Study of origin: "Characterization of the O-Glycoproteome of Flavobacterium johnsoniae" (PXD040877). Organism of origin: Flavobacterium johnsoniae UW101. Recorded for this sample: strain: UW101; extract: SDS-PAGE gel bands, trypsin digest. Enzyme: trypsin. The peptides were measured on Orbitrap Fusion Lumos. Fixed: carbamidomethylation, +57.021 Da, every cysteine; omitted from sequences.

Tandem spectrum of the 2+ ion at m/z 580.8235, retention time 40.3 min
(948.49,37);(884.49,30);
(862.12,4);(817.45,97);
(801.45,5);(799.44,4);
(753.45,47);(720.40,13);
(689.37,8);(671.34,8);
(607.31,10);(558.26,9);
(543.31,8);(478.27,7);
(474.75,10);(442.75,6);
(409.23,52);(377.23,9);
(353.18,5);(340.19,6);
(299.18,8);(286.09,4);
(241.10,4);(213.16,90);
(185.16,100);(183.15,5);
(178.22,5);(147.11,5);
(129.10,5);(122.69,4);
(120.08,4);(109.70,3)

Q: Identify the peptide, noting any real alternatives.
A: LVMPLEM(+15.99)AIK
Estimated confidence: very high

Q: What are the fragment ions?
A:
- a2, 185.16
- y7, 817.45
- b2, 213.16
- y7^2, 409.23
- y7-CH4SO, 753.45
- y8, 948.49
- y8-CH4SO, 884.49
- y6, 720.40
- y8^2, 474.75
- y5, 607.31
- PLEM(+15.99)A internal, 558.26
- y7-CH4SO^2, 377.23
- PLEM(+15.99)AI internal, 671.34
- y5-CH4SO, 543.31
- y4, 478.27
- PLE internal, 340.19
- y8-CH4SO^2, 442.75
- y1, 147.11
- y1-H2O, 129.10
- y7-H2O, 799.44

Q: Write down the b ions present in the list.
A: b2.

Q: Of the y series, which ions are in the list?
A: y1, y4, y5, y6, y7 and y8.

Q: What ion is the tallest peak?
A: Ion a2 is the peak at m/z 185.16: the first 2 residues (LV), charge 1+, minus CO.